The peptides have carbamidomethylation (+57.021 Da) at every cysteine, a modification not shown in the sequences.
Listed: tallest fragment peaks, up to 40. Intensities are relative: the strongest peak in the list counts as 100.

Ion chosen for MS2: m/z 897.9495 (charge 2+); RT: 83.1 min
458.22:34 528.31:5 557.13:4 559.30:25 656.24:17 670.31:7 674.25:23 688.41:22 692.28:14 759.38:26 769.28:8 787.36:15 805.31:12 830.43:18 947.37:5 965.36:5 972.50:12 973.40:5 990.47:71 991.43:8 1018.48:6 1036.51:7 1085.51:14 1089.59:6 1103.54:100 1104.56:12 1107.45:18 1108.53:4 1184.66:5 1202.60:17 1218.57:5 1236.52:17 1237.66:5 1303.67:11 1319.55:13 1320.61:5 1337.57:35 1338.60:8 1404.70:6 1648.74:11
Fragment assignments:
mz,ion
458.22,y4
559.30,y5
670.31,y6-H2O
674.25,b7-H2O
688.41,y6
692.28,b7
759.38,y7
787.36,b8-H2O
805.31,b8
830.43,y8
947.37,b9-H2O
965.36,b9
972.50,y9-H2O
990.47,y9
991.43,y9 isotope
1018.48,b10-H2O
1036.51,b10
1085.51,y10-H2O
1089.59,b11-H2O
1103.54,y10
1104.56,y10 isotope
1107.45,b11
1108.53,b11 isotope
1184.66,y11-H2O
1202.60,y11
1218.57,b12-H2O
1236.52,b12
1237.66,b12 isotope
1303.67,y12
1319.55,b13-H2O
1320.61,b13-H2O isotope
1337.57,b13
1338.60,b13 isotope
1404.70,y13
1648.74,b16
Possible identities:
1. GADFTTVICAAETPTIK, confident
Molecular formula: C78H127N19O27S
Precursor mass error: -1.4 ppm
Share of listed intensity explained: 94%
Species: Mesomycoplasma hyopneumoniae
Observed mass: 1793.884 Da
Residues the ladder does not order: G1-F4, P14-I16

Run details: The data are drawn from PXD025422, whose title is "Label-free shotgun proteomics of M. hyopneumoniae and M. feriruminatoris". Species listed for the study: Mesomycoplasma hyopneumoniae 232 and Mycoplasma feriruminatoris. Experimental condition: strain: 232; material: cells; medium: Hayflick medium without glucose with 0.5% sodium pyruvate; time: 48 h growth. Enzymatic digestion was performed using trypsin. Run on LTQ Orbitrap Velos, fragmented with CID. The fragment scans are low resolution (about ±0.5 m/z).